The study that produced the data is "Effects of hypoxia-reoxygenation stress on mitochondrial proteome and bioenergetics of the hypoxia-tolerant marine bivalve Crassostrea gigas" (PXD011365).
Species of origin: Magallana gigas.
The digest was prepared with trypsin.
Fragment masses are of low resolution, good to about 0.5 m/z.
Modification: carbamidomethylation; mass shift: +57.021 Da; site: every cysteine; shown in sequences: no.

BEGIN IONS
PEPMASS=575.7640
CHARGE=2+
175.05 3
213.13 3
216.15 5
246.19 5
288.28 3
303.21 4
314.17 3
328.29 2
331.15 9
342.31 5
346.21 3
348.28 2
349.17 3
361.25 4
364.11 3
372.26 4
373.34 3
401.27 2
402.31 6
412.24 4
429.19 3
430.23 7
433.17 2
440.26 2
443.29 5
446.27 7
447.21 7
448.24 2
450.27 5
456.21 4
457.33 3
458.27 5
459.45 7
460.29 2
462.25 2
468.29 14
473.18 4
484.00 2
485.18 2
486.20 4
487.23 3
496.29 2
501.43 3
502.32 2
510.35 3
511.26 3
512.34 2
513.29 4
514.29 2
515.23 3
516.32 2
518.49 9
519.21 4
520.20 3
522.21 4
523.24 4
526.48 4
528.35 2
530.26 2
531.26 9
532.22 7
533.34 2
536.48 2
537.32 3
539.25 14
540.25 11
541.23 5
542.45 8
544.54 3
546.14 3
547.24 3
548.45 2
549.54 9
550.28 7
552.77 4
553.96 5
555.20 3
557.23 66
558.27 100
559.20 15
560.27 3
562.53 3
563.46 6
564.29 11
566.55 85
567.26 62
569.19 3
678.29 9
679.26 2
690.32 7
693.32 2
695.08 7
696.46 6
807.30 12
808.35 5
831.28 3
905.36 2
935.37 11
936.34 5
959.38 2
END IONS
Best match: NTQENNFQR (very strong, 99%)
Modifications: none
Error: -2.5 ppm
Share of listed intensity explained: 24%
Cleavages seen: 7 of 8
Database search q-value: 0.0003
Measured neutral mass: 1149.513 Da
Fragment assignments: 175.05 (y1+) | 216.15 (b2+) | 303.21 (y2+) | 450.27 (y3+) | 468.29 (y7++) | 473.18 (b4+) | 564.29 (y4+) | 566.55 (precursor-H2O++) | 569.19 (b5-H2O+) | 678.29 (y5+) | 679.26 (y5+ isotope) | 807.30 (y6+) | 808.35 (y6+ isotope) | 831.28 (b7-NH3+) | 935.37 (y7+) | 936.34 (y7+ isotope) | 959.38 (b8-NH3+)